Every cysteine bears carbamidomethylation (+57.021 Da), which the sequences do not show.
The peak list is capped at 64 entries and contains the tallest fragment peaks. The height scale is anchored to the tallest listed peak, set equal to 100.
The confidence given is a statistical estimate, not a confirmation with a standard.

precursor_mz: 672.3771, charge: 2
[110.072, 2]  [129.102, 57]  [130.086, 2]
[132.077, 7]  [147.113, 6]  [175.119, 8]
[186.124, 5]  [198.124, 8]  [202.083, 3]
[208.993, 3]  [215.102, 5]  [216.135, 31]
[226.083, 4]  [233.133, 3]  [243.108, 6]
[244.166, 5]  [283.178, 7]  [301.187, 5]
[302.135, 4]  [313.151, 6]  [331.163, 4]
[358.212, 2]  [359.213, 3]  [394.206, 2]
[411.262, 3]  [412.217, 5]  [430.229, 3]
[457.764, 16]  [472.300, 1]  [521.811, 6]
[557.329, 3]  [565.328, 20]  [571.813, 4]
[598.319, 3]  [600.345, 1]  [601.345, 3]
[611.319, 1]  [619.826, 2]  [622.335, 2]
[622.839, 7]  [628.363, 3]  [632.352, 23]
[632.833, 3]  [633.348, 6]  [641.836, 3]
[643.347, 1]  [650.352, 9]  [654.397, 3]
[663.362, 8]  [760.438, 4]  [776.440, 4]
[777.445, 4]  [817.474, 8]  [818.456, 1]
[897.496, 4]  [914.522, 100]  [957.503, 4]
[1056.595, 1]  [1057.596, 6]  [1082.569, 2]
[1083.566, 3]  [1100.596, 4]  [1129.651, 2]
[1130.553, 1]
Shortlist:
1) VDSKPGKPVFNR, 99%
Molecular formula: C60H98N18O17
Calculated monoisotopic mass: 1342.7357 Da
Cleavages seen: 8 of 11
Measured neutral mass: 1342.740 Da
Labelled peaks: 175.119 -> y1; 632.352 -> y5; 760.438 -> y6; 817.474 -> y7; 914.522 -> y8; 457.764 -> y8(2+); 521.811 -> y9(2+); 1129.651 -> y10; 565.328 -> y10(2+); 622.839 -> y11(2+); 215.102 -> b2; 302.135 -> b3; 430.229 -> b4; 897.496 -> y8-NH3; 412.217 -> b4-H2O; 186.124 -> int. GK; 198.124 -> int. SK-H2O; 216.135 -> int. SK; 283.178 -> int. KPG; 313.151 -> int. DSK-H2O; 331.163 -> int. DSK

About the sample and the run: Organism: Burkholderia sp. H5.7(2011). Conditions of this sample: strain: SRS-46; genome: SAMN08567954; material: cells; treatment: untreated (no uranium); dose: 0 µM uranium; time: 1 day; medium: 4 M medium with 0.04% yeast extract. Digestion protease: trypsin. Analysis was carried out on Q Exactive.